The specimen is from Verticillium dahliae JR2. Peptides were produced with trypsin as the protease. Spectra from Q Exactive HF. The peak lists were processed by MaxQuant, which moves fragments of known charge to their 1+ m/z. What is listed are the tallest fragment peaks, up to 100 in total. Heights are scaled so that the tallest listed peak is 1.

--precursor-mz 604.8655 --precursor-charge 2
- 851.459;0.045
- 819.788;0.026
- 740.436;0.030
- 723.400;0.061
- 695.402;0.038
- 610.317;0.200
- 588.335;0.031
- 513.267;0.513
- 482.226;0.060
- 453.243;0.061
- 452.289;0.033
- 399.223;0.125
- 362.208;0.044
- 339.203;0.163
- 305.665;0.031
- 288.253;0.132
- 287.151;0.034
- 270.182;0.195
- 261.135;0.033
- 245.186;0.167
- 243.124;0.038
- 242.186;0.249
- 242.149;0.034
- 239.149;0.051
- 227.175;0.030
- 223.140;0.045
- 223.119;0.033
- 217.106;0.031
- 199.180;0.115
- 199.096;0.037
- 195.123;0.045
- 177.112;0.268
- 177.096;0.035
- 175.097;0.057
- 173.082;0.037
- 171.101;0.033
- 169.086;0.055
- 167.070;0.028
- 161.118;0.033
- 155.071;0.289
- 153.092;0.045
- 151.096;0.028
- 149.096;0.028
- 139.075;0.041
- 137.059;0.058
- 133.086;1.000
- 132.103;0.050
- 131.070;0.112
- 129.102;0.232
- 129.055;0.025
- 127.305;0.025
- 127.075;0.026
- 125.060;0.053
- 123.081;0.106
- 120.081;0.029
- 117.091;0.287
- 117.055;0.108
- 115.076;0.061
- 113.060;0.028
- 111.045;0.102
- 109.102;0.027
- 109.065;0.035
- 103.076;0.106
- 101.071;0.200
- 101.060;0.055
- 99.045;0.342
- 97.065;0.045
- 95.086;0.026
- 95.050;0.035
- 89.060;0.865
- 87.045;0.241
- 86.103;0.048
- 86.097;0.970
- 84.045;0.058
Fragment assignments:
84.05  imm(E-H2O)
86.10  imm(L/I)
101.07  imm(Q)
129.10  a1+
132.10  y1+
227.18  y2-H2O+
242.19  a2+
245.19  y2+
270.18  b2+
339.20  int PLQ
399.22  b3+
452.29  int PLQL
453.24  int NPLQ
513.27  b4+
610.32  b5+
723.40  b6+
851.46  b7+
Shortlist:
- [Carbamidomethyl]-VLENPLQLLL | likely, 75%
Observed mass: 1207.716 Da